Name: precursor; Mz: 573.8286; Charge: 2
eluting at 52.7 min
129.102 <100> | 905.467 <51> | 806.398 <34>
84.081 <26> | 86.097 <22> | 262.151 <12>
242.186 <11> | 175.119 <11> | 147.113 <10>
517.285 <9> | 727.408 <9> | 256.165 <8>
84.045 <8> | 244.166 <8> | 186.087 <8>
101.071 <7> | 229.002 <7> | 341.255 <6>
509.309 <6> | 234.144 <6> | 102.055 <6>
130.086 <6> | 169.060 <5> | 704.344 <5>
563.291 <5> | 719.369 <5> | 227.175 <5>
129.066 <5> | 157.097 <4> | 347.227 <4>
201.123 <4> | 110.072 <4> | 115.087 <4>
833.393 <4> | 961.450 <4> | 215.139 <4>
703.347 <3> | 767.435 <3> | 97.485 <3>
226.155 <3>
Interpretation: IKVSNTLESR
Conf.: 0.99
Other candidates: none in contention
PTMs: none
Formula: C48H87N15O17
Precursor error: +1.9 ppm
Share of listed intensity explained: 45%
Bond coverage: 6 of 9
Order not fixed by the main ion series: N5-E8
Peak annotations: 175.119 y_1, 262.151 y_2, 719.369 y_6, 806.398 y_7, 905.467 y_8, 517.285 y_9(2+), 242.186 b_2, 341.255 b_3, 84.045 Imm-E-H2O, 84.081 Imm-K-NH3, 86.097 Imm-L/I, 102.055 Imm-E

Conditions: Species listed for the study: Macaca mulatta and Rattus norvegicus. The sample: material: dorsolateral prefrontal cortex; time: 25.3 years of age; age group: aged; extract: heat-stable fraction, total lysate (unenriched). Digestion enzyme: trypsin. For these measurements the instrument was Q Exactive.